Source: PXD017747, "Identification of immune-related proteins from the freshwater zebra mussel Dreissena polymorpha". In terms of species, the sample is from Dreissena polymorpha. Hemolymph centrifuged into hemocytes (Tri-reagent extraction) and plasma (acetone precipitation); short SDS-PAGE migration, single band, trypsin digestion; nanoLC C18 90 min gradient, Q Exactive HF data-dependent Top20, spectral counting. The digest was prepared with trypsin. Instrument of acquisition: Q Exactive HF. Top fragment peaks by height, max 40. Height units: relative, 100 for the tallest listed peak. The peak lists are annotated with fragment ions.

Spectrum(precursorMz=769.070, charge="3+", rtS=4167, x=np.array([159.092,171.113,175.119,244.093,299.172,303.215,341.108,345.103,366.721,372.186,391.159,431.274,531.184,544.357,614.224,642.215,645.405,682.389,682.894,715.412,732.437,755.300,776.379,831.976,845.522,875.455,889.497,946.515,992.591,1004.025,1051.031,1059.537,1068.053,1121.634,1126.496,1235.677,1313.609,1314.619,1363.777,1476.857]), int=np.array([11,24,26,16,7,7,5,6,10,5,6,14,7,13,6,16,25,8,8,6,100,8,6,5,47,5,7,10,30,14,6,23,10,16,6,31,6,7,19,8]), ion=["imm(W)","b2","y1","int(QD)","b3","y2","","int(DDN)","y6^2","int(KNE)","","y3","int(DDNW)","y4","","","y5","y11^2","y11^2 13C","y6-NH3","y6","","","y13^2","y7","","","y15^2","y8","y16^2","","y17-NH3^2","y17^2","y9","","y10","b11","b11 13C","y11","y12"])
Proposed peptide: AVQDDNWLKNEFISTIQKR
Est. probability: 99%
PTMs: none
Elemental formula: C102H161N29O32
Calculated mass: 2304.1862 Da
Share of listed intensity explained: 88%
Bonds covered: 16 of 18
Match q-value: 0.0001
Order taken from the database: A1-V2, D5-N6